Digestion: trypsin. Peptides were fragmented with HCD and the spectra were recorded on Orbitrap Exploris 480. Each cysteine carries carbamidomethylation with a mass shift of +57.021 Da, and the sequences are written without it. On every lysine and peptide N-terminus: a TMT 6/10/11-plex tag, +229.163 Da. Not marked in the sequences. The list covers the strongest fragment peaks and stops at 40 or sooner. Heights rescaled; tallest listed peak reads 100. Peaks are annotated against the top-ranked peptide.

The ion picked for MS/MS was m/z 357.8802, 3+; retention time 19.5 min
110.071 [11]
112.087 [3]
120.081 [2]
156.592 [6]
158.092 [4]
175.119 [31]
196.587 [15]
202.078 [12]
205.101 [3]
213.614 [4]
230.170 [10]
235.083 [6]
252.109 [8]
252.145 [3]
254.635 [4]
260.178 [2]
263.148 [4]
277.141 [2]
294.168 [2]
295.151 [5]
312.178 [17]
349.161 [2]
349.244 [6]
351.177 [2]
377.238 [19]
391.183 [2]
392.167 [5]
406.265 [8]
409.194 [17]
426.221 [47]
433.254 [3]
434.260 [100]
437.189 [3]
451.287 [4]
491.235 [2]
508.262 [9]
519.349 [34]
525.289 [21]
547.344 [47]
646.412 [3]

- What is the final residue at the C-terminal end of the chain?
  Arginine (R)

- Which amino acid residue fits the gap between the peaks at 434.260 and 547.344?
  Taking the difference yields 113.084, in agreement with leucine or isoleucine (L/I), residue mass 113.084.

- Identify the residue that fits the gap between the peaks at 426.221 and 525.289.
  The spacing of 99.068 matches valine (V), whose residue mass is 99.068.

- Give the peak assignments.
  - y1, 175.119
- y2, 312.178
- y2^2, 156.592
- y3, 426.221
- y3^2, 213.614
- y4, 525.289
- y4^2, 263.148
- b1, 377.238
- b2, 434.260
- b3, 547.344
- b4, 646.412
- y1-NH3, 158.092
- y2-H2O, 294.168
- y2-NH3, 295.151
- y3-NH3, 409.194
- y3-NH3^2, 205.101
- y4-NH3, 508.262
- y4-NH3^2, 254.635
- a1, 349.244
- a2, 406.265
- a3, 519.349
- NH internal, 252.109
- VNH internal, 351.177
- H immonium, 110.071
- R-NH3 immonium, 112.087
- F immonium, 120.081
- tag ion, 230.170

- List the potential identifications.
  FGIVNHR (confidence 99%)

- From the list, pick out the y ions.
  y1, y2, y3 and y4.

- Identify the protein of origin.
  ROK family protein (EG352_14400, A0AAD0YXT2, Chryseobacterium indologenes), residues 23 to 29 (not unique: other genes encoding it, 1).

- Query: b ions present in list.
  b1, b2, b3 and b4.

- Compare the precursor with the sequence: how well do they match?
  Taking 357.8802 as the calculated m/z, the error equals 0.0 ppm.